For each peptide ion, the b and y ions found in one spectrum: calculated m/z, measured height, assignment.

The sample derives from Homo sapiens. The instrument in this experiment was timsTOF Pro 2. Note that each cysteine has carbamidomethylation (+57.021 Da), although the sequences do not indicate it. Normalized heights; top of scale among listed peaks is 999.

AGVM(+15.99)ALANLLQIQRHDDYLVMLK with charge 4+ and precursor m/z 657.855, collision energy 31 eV
228.134 [637] [b3]
260.197 [626] [y2]
391.237 [406] [y3]
446.207 [489] [b5]
490.306 [450] [y4]
559.291 [379] [b6]
630.328 [291] [b7]
709.366 [692] [y11^2]
744.371 [324] [b8]
765.909 [533] [y12^2]
766.453 [571] [y6]
829.938 [999] [y13^2]
857.455 [494] [b9]
881.480 [302] [y7]
886.480 [478] [y14^2]
970.539 [236] [b10]
1000.043 [659] [y16^2]
1013.512 [384] [b18^2]
1035.562 [368] [y17^2]
1092.104 [565] [y18^2]
1127.622 [49] [y19^2]
1133.566 [49] [y9]
1417.726 [318] [y11]

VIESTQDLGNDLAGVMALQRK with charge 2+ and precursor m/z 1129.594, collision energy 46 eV
303.214 [812] [y2]
773.368 [874] [b7]
886.452 [112] [b8]
902.524 [924] [y8]
973.561 [899] [y9]
1057.516 [874] [b10]
1086.645 [350] [y10]
1172.543 [999] [b11]
1600.848 [337] [y15]

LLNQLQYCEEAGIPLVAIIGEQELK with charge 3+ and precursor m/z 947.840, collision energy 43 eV
469.277 [196] [b4]
582.361 [265] [b5]
646.341 [380] [y5]
655.390 [999] [y12^2]
703.362 [380] [y6]
710.420 [396] [b6]
816.446 [277] [y7]
929.530 [307] [y8]
1000.567 [438] [y9]
1033.514 [300] [b8]
1099.636 [427] [y10]
1162.556 [415] [b9]
1212.720 [219] [y11]
1291.599 [207] [b10]
1309.773 [484] [y12]
1419.657 [330] [b12]
1532.741 [300] [b13]

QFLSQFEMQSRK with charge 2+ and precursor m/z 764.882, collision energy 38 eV
276.134 [473] [b2]
389.218 [677] [b3]
390.246 [479] [y3]
476.250 [312] [b4]
518.305 [458] [y4]
604.309 [364] [b5]
649.345 [999] [y5]
751.377 [557] [b6]
778.388 [578] [y6]
880.420 [401] [b7]
925.456 [515] [y7]
1053.515 [640] [y8]
1139.519 [281] [b9]
1140.547 [656] [y9]
1253.631 [406] [y10]
1382.652 [297] [b11]

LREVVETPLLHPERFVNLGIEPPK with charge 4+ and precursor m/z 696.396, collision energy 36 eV
244.166 [338] [y2]
299.190 [271] [b5^2]
341.218 [643] [y3]
363.711 [353] [b6^2]
399.235 [277] [b3]
414.235 [256] [b7^2]
462.761 [446] [b8^2]
470.261 [156] [y4]
498.303 [223] [b4]
597.372 [184] [b5]
640.366 [230] [y6]
644.375 [192] [b11^2]
726.414 [774] [b6]
748.417 [999] [y13^2]
753.451 [264] [y7]
757.422 [343] [b13^2]
816.946 [402] [y14^2]
827.462 [284] [b7]
873.489 [197] [y15^2]
930.031 [149] [y16^2]
966.562 [213] [y9]
978.557 [420] [y17^2]
1029.081 [241] [y18^2]
1037.599 [218] [b9]
1072.105 [197] [b18^2]
1100.615 [166] [b19^2]
1113.630 [118] [y10]
1143.136 [407] [y20^2]
1150.683 [213] [b10]

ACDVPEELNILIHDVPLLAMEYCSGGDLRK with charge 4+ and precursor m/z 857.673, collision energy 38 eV
347.102 [802] [b3]
416.298 [623] [y3]
446.170 [544] [b4]
543.223 [517] [b5]
645.368 [326] [y6]
658.292 [589] [y11^2]
693.811 [494] [y12^2]
732.400 [488] [y7]
855.421 [528] [y15^2]
892.431 [500] [y8]
962.469 [999] [y17^2]
964.993 [415] [b17^2]
1030.998 [690] [y18^2]
1055.494 [146] [y9]
1087.540 [657] [y19^2]
1144.082 [679] [y20^2]
1184.536 [544] [y10]
1200.624 [309] [y21^2]
1257.646 [421] [y22^2]
1315.577 [264] [y11]
1367.688 [270] [b12]

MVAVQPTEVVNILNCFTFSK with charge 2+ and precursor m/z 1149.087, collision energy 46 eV
302.153 [969] [b3]
381.213 [567] [y3]
401.222 [910] [b4]
482.261 [872] [y4]
529.280 [999] [b5]
626.333 [253] [b6]
629.329 [597] [y5]
903.403 [753] [y7]
955.492 [581] [b9]
1016.487 [634] [y8]
1243.614 [373] [y10]
1281.687 [268] [b12]
1394.771 [432] [b13]

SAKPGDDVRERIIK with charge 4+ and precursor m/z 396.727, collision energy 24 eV
457.301 [993] [y7^2]
572.328 [648] [y9^2]
600.838 [799] [y10^2]
606.310 [860] [b11^2]
649.365 [999] [y11^2]
658.425 [127] [y5]
671.299 [569] [b7]

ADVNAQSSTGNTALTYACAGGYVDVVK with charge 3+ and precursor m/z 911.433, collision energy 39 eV
246.181 [908] [y2]
400.183 [726] [b4]
460.277 [472] [y4]
471.220 [394] [b5]
534.263 [587] [y10^2]
559.345 [315] [y5]
569.782 [763] [y11^2]
599.278 [176] [b6]
651.313 [702] [y12^2]
686.310 [297] [b7]
701.837 [787] [y13^2]
722.408 [563] [y6]
758.379 [618] [y14^2]
773.342 [527] [b8]
779.430 [466] [y7]
836.451 [999] [y8]
874.390 [666] [b9]
907.488 [502] [y9]
931.412 [388] [b10]
1067.510 [478] [y21^2]
1067.519 [418] [y10]
1138.556 [490] [y11]
1146.502 [206] [b12]
1217.539 [272] [b13]
1301.620 [127] [y12]
1330.623 [230] [b14]
1402.667 [236] [y13]
1431.671 [151] [b15]
1515.751 [303] [y14]

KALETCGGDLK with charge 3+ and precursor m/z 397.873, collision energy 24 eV
260.197 [664] [y2]
313.223 [380] [b3]
375.224 [408] [y3]
432.245 [318] [y4]
442.266 [339] [b4]
489.267 [999] [y5]
543.314 [263] [b5]
649.297 [563] [y6]
703.344 [221] [b6]
750.345 [218] [y7]

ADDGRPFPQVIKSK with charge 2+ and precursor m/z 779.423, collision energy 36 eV
362.240 [791] [y3]
515.221 [552] [b5]
759.342 [687] [b7]
799.504 [229] [y7]
946.572 [999] [y8]
984.453 [583] [b9]
1083.522 [198] [b10]
1196.606 [989] [b11]

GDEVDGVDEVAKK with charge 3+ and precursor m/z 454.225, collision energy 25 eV
302.098 [963] [b3]
346.245 [614] [y3]
394.729 [716] [y7^2]
423.240 [795] [y8^2]
480.753 [518] [y9^2]
516.194 [169] [b5]
530.288 [999] [y10^2]
574.356 [415] [y5]
594.809 [620] [y11^2]
672.284 [662] [b7]
689.383 [632] [y6]
787.310 [602] [b8]
788.451 [319] [y7]
845.473 [379] [y8]
960.500 [596] [y9]

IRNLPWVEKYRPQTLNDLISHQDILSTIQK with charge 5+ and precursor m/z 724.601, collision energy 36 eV
270.192 [495] [b2]
297.690 [608] [b5^2]
384.235 [699] [b3]
388.255 [417] [y3]
390.729 [456] [b6^2]
489.303 [230] [y4]
497.319 [999] [b4]
504.785 [608] [b8^2]
523.298 [539] [y9^2]
576.335 [404] [y5]
591.828 [686] [y10^2]
594.372 [543] [b5]
635.344 [608] [y11^2]
689.419 [339] [y6]
728.415 [426] [b11^2]
748.428 [378] [y13^2]
780.452 [708] [b6]
802.503 [378] [y7]
862.963 [460] [y15^2]
879.520 [195] [b7]
917.530 [426] [y8]
919.505 [326] [y16^2]
948.036 [148] [b15^2]
1005.058 [500] [b16^2]
1008.562 [356] [b8]
1045.589 [291] [y9]
1062.571 [517] [b17^2]
1119.113 [256] [b18^2]